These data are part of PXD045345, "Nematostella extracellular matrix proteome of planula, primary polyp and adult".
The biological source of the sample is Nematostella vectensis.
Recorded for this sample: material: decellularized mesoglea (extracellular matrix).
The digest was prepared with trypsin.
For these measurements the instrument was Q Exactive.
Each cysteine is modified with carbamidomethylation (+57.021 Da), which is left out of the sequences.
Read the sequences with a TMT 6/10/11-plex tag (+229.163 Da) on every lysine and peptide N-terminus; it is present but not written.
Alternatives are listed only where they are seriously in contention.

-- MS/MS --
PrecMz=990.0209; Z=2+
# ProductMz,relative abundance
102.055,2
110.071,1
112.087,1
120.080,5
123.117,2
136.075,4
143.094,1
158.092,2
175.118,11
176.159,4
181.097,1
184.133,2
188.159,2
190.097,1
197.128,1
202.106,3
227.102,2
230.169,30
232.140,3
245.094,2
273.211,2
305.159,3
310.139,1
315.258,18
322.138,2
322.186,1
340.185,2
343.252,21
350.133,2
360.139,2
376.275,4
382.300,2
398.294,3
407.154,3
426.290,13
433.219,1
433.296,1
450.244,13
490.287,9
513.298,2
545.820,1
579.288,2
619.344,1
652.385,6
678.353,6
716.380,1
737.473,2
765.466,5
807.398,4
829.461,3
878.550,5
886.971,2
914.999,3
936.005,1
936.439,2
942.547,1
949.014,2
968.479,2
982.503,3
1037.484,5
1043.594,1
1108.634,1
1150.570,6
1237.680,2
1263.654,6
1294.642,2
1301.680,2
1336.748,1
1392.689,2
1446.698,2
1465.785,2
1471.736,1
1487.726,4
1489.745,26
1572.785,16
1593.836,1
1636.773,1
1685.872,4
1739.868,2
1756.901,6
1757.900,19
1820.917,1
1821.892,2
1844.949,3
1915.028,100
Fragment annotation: 175.118 is y1 +R, 322.186 is y2 +F, 450.244 is y4 +GA, 579.288 is y5 +E, 678.353 is y6 +V, 807.398 is y7 +E, 936.439 is y8 +E, 1037.484 is y9 +T, 1150.570 is y10 +I, 1263.654 is y11 +I, 1392.689 is y12 +E, 1489.745 is y13 +P, 1636.773 is y14 +M[+15.9949], 343.252 is b1 +L, 490.287 is b2 +M[+15.9949], 716.380 is b4 +PE, 829.461 is b5 +I, 942.547 is b6 +I, 1043.594 is b7 +T, 1301.680 is b9 +EE, 158.092 is y1-NH3, 305.159 is y2-NH3, 433.219 is y4-NH3, 1471.736 is y13-H2O, 1572.785 is y14-CH4SO, 426.290 is b2-CH4SO, 652.385 is b4-CH4SO, 765.466 is b5-CH4SO, 878.550 is b6-CH4SO, 1108.634 is b8-CH4SO, 1237.680 is b9-CH4SO, 1336.748 is b10-CH4SO, 1465.785 is b11-CH4SO, 315.258 is a1, 340.185 is internal-PEI, 360.139 is internal-TEE, 102.055 is immonium E, 112.087 is immonium R-NH3, 120.080 is immonium F, 230.169 is cleaved tag
Best candidate: LM[+15.9949]PEIITEEVEGAFR
Confidence: confident
Chemical formula: C85[13C]4H144N19[15N]O28S
Mass error: -0.6 ppm
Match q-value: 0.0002
Protein: Dicer 1 (U3MHS9)
Residues: 584-598
Species: Nematostella vectensis
Order taken from the database: G12-A13